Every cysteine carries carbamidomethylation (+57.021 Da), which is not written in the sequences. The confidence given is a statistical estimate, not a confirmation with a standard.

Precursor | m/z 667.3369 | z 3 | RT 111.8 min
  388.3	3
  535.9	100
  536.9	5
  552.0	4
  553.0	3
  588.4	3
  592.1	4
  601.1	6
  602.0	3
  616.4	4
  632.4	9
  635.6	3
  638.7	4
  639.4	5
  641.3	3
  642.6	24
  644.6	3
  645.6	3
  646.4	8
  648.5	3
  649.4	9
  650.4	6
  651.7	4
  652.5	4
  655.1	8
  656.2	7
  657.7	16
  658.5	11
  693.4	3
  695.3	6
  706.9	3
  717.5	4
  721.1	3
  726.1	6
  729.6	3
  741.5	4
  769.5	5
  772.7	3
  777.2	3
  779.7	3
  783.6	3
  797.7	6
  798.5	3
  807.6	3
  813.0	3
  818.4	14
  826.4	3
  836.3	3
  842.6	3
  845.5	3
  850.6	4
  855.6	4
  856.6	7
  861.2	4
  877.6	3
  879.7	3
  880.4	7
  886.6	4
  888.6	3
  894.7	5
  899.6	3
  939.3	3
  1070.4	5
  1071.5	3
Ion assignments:
388.3: y3
588.4: y5
642.6: b11(2+)
769.5: b7
845.5: y7
Proposed peptides:
1. VELENALEQEQESLVNR (90%)
Calculated mass: 1998.9858 Da
Mass error: +1.5 ppm
Share of listed intensity explained: 9%
Bond coverage: 5 of 16
Residues whose order the peaks leave open: V1-L7, E8-E10, S13-L14, V15-R17

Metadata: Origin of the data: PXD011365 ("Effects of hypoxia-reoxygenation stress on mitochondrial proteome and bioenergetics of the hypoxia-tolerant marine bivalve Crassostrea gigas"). This one is from Magallana gigas. The sample: material: gill mitochondria; extract: phosphoprotein-enriched mitochondrial proteins. Proteolytic enzyme: trypsin. Fragmentation method: CID. Fragment masses are of low resolution, good to about 0.5 m/z.